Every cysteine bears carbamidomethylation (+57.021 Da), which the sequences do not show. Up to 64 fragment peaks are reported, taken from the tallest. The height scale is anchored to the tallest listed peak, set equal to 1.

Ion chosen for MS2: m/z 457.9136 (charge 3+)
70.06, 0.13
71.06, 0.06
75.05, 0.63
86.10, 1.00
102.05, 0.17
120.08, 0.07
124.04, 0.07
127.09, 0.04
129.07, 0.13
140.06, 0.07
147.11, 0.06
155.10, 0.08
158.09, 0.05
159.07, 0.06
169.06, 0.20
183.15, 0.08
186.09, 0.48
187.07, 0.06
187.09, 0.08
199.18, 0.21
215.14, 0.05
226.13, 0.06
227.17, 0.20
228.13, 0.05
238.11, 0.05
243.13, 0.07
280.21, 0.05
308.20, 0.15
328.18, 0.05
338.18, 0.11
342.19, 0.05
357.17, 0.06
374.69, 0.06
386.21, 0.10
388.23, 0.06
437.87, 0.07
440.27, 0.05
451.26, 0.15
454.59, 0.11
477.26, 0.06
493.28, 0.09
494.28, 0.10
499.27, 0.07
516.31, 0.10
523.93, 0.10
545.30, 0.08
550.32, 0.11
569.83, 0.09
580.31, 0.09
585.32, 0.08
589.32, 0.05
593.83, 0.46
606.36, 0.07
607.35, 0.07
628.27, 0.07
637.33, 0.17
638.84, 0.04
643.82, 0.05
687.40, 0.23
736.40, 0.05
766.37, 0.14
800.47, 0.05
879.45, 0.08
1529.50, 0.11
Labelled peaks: y2 = 338.18, y3 = 451.26, y3^2 = 226.13, y4 = 580.31, y5 = 637.33, y6 = 766.37, y7 = 879.45, y9^2 = 545.30, y10^2 = 593.83, b2 = 186.09, b5 = 493.28, b6 = 606.36, y6-18^2 = 374.69, y10-17^2 = 585.32, b2-17 = 169.06, b6-17 = 589.32, a2 = 158.09, internal EG = 187.07, internal II-28 = 199.18, internal IE-28 = 215.14, internal II = 227.17, internal IE = 243.13, internal PPI = 308.20, internal PPIIE = 550.32, P immonium = 70.06, L/I immonium = 86.10, E immonium = 102.05
ID: GQPPIIEGELYR
Assignment confidence: 99%
Precursor mass error: -0.3 ppm; Share of listed intensity explained: 58%; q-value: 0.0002; Protein: CS domain-containing protein (L484_006823, W9RP37); Measured neutral mass: 1370.719 Da; Order not shown by the fragments: G1-Q2, P4-I5, Y11-R12

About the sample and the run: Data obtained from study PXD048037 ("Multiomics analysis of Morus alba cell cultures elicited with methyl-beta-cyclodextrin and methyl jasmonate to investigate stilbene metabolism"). The sample originates from Morus alba. Recorded for this sample: material: suspension culture cells; extract: total protein, phenol extraction, tryptic digest. The digest was prepared with trypsin. Acquisition details: instrument 6550 iFunnel Q-TOF LC/MS, fragmentation CID.